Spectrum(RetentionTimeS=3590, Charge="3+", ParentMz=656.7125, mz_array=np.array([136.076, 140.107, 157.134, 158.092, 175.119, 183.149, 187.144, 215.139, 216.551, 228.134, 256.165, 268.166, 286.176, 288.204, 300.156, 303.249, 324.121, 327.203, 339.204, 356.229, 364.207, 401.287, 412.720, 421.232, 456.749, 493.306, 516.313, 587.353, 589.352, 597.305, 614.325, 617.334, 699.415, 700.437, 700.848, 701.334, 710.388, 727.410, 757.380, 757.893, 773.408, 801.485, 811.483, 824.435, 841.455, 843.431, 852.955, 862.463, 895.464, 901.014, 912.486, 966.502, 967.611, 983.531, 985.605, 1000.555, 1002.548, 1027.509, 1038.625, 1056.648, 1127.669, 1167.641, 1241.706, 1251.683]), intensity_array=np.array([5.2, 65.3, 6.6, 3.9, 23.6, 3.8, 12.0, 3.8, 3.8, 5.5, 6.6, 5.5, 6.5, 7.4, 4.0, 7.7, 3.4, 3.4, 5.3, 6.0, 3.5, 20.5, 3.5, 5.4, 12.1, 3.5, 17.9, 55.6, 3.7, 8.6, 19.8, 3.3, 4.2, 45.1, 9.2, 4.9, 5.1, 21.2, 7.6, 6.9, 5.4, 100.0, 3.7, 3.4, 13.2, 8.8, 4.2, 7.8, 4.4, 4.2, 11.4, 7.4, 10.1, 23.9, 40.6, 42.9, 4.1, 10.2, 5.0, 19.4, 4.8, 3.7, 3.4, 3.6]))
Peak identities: 158.092 is y(1)-NH3 | 175.119 is y(1) | 187.144 is int(TI-CO) | 215.139 is int(TI) | 228.134 is int(VQ) | 256.165 is int(AK[Propionyl]) | 268.166 is int(K[Propionyl]T-H2O) | 286.176 is int(K[Propionyl]T) | 288.204 is y(2) | 300.156 is int(IAD) | 327.203 is int(AAK[Propionyl]) | 339.204 is b(3)-NH3 | 356.229 is b(3) | 364.207 is b(7)^2+ | 401.287 is y(3) | 412.720 is b(8)-NH3^2+ | 421.232 is b(8)^2+ | 456.749 is b(9)^2+ | 493.306 is y(8)^2+ | 516.313 is y(4) | 587.353 is y(5) | 597.305 is b(6)-NH3 | 614.325 is b(6) | 699.415 is a(7) | 700.437 is y(6) | 710.388 is b(7)-NH3 | 727.410 is b(7) | 801.485 is y(7) | 824.435 is b(8)-NH3 | 841.455 is b(8) | 862.463 is y(16)-NH3^2+ | 895.464 is b(9)-NH3 | 912.486 is b(9) | 966.502 is b(10)-NH3 | 983.531 is b(10) | 985.605 is y(8) | 1038.625 is y(9)-H2O | 1056.648 is y(9) | 1127.669 is y(10) | 1167.641 is b(11) | 1251.683 is b(12)-NH3
Match: KVQSGNINAAK[Propionyl]TIADIIR
Match probability: 90%
Formula: C85H150N26O27
Calculated monoisotopic mass: 1967.1164 Da
Precursor error: -0.4 ppm
Matched intensity: 71%
From protein: T-complex protein 1 subunit gamma (CCT3, P49368)
Residues: 21-38
Precursor neutral mass: 1967.116 Da

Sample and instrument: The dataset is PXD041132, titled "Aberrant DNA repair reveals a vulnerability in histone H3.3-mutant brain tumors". Origin (species): Homo sapiens. Experimental condition: strain: U2OS; material: cells (histone gel bands from total extract). Protease: trypsin. Which instrument and fragmentation? Q Exactive HF and HCD.